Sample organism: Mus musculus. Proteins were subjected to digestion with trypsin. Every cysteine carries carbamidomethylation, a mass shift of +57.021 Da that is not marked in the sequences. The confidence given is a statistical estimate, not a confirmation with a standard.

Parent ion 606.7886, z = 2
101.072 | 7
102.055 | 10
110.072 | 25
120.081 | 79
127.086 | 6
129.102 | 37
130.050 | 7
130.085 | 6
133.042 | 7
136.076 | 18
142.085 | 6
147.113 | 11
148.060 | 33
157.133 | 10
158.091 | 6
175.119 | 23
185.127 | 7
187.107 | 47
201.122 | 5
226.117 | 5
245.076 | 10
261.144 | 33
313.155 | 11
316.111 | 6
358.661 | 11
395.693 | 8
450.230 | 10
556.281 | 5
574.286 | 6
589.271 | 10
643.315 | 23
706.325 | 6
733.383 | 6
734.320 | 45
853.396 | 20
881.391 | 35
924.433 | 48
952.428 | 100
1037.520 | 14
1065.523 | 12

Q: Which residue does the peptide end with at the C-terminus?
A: Glutamate, i.e. E.

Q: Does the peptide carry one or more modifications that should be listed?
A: No, none to report.

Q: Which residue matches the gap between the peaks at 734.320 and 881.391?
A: The separation is 147.071, consistent with phenylalanine (F) at residue mass 147.068.

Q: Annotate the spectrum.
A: {"imm. E": 102.055, "imm. F": 120.081, "y1-H2O": 130.050, "imm. C(cam)": 133.042, "y1": 148.060, "internal AL-CO": 157.133, "internal AL": 185.127, "internal VS": 187.107, "y2": 261.144, "b7-H2O++": 358.661, "b6-H2O": 556.281, "a7": 706.325, "b7": 734.320, "a8": 853.396, "b8": 881.391, "a9": 924.433, "b9": 952.428}

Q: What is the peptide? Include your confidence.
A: RVSSGSCFALE (confidence 99%)

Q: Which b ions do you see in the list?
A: b7, b8 and b9.